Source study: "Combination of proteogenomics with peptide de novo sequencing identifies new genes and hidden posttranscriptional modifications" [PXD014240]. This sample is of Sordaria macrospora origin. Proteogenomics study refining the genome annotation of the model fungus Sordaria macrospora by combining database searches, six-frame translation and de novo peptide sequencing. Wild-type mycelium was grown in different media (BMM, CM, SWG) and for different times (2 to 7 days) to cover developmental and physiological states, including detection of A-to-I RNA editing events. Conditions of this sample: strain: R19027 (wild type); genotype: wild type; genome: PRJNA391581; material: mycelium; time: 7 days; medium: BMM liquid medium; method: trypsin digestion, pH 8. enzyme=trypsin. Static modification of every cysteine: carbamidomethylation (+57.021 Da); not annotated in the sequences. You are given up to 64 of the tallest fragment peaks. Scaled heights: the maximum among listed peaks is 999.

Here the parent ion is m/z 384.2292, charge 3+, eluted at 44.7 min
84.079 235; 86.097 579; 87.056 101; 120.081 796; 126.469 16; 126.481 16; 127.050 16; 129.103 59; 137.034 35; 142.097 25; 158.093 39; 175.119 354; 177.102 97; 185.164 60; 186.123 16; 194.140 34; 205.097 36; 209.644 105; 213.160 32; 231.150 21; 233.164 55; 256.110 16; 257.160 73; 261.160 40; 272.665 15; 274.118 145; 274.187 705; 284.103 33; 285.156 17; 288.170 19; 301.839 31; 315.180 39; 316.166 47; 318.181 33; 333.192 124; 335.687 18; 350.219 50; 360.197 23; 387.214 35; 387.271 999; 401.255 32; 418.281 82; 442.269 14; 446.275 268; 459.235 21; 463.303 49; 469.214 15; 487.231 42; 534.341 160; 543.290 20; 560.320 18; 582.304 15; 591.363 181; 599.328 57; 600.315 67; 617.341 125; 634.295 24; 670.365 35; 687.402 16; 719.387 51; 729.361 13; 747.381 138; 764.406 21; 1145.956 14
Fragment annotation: y1 +R 175.119; y2 +V 274.187; y3 +I 387.271; y3 2+ 194.140; y4 +F 534.341; y5 +G 591.363; b2 +KG 186.123; b3 +F 333.192; b4 +I 446.275; b5 +N 560.320; b6 +G 617.341; b7 +F 764.406; y1-NH3 158.093; y2-NH3 257.160; b3-H2O 315.180; b3-NH3 316.166; b5-NH3 543.290; b6-H2O 599.328; b6-NH3 600.315; b7-NH3 747.381; a4 418.281; internal GF-CO 177.102; internal IV-CO 185.164; internal GF 205.097; internal IV 213.160; internal FI-CO 233.164; internal FI 261.160; internal ING 285.156; internal GFI 318.181; imm L/I 86.097; imm N 87.056; imm F 120.081
Suggested sequence: KGFINGFIVR
Estimated probability: 0.99
Mods: none | Theoretical neutral mass: 1149.6659 Da | Precursor error: -0.1 ppm | Explained intensity: 81% | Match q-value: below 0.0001 | Measured neutral mass: 1149.666 Da